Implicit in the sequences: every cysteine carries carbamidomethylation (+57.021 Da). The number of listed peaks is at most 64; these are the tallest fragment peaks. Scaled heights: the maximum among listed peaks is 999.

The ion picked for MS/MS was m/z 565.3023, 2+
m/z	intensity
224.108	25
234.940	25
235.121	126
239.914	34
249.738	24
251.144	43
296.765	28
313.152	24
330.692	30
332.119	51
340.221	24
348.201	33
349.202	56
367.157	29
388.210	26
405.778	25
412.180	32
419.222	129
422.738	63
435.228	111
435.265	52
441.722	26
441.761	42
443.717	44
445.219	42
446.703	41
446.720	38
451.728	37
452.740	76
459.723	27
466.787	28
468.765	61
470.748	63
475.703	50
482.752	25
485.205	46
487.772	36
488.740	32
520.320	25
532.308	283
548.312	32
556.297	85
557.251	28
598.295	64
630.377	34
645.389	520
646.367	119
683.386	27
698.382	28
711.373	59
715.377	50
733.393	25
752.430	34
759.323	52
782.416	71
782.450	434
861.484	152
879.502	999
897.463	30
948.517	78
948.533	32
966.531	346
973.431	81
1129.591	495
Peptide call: YSPHLLANSK [99%]
Calculated monoisotopic mass: 1128.5928 Da
Mass error: -2.4 ppm
Explained intensity: 66%
Bonds covered: 7 of 9
Protein match: Adenosine deaminase (ADA, P56658)
Position in protein: 102-111
Organism: Bos taurus
Precursor neutral mass: 1128.590 Da
Residues the ladder does not order: N8-K10
Fragment matches: 419.222 = y4, 532.308 = y5, 645.389 = y6, 782.450 = y7, 879.502 = y8, 966.531 = y9, 598.295 = b5, 711.373 = b6, 782.416 = b7, 861.484 = y8-H2O, 948.517 = y9-H2O, 683.386 = a6, 556.297 = parent-H2O(2+), 1129.591 = parent, 348.201 = PHL internal, 646.367 = PHLLAN internal

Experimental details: The sample analysed here came from Bos taurus. Protease used: trypsin. The experiment used timsTOF Pro as its mass spectrometer.